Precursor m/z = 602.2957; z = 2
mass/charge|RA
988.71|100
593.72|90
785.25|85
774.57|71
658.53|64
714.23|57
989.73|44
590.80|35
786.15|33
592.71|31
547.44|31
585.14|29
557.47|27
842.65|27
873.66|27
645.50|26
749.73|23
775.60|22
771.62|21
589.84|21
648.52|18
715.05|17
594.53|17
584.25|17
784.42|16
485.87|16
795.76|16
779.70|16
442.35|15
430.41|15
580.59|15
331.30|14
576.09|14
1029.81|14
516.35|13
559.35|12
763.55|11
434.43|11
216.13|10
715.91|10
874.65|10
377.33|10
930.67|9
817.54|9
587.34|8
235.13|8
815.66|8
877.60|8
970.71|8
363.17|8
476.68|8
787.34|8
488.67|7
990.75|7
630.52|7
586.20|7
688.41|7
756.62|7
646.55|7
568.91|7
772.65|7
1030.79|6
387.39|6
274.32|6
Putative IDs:
1) SQDVEEELVR	very high, 99%
Mods: none
Elemental formula: C49H82N14O21
Calculated monoisotopic mass: 1202.5779 Da
Matched intensity: 40%
Backbone bonds with an ion: 8 of 9
Order not shown by the fragments: S1-Q2
Peak labels:
274.32	y2
387.39	y3
516.35	y4
645.50	y5
774.57	y6
873.66	y7
988.71	y8
216.13	b2
331.30	b3
430.41	b4
559.35	b5
688.41	b6
817.54	b7
930.67	b8
1029.81	b9
756.62	y6-H2O
970.71	y8-H2O
593.72	parent-H2O(2+)
646.55	y5 M+1
775.60	y6 M+1
874.65	y7 M+1
989.73	y8 M+1
1030.79	b9 M+1

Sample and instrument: Source organism: Selaginella moellendorffii. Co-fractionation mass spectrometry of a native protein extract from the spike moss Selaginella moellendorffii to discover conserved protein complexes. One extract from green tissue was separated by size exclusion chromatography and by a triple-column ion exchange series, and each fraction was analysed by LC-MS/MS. Conditions of this sample: run type: fraction series; material: green tissue; extract: native protein extract, size exclusion chromatography; fraction: SEC fraction 06. Protease: trypsin. The experiment used Orbitrap Fusion Lumos as its mass spectrometer. Fragment tolerance: 0.5 m/z.